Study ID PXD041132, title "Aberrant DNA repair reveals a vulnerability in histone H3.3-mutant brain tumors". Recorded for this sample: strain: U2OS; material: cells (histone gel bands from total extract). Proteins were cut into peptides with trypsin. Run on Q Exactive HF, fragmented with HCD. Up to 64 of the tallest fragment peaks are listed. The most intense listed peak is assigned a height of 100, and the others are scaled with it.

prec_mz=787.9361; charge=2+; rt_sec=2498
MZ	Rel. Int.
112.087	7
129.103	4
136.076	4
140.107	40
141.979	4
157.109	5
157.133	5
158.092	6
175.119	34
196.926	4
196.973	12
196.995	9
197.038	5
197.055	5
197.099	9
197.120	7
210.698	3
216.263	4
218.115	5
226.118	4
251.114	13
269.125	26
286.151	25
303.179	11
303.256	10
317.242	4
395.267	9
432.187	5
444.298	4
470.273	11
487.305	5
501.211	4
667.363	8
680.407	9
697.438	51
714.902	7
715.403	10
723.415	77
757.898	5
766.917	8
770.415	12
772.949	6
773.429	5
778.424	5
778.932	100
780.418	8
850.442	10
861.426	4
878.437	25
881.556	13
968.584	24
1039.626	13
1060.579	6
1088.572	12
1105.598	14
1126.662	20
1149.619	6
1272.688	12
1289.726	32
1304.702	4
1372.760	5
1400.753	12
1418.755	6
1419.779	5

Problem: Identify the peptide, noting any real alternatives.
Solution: {"ERYSASK[+56.0262]PLK[+56.0262]GAR": "90%"}

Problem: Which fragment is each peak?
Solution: 778.932: precursor-H2O(2+), 723.415: y12(2+), 697.438: y6, 175.119: y1, 1289.726: y11, 269.125: b2-NH3, 878.437: b7, 286.151: b2, 968.584: y8, 1126.662: y10, 881.556: y7, 1039.626: y9, 1272.688: b10, 1088.572: b9, 1400.753: b12, 470.273: y4-NH3, 303.179: y3, 850.442: a7, 715.403: y12-NH3(2+) M+1, 680.407: y6-NH3, 395.267: int. K[+56.0262]PL, 714.902: y12-NH3(2+), 112.087: imm R-NH3, 158.092: y1-NH3, 1060.579: a9, 432.187: b3-NH3, 487.305: y4, 1372.760: a12, 157.109: y1-H2O, 136.076: imm Y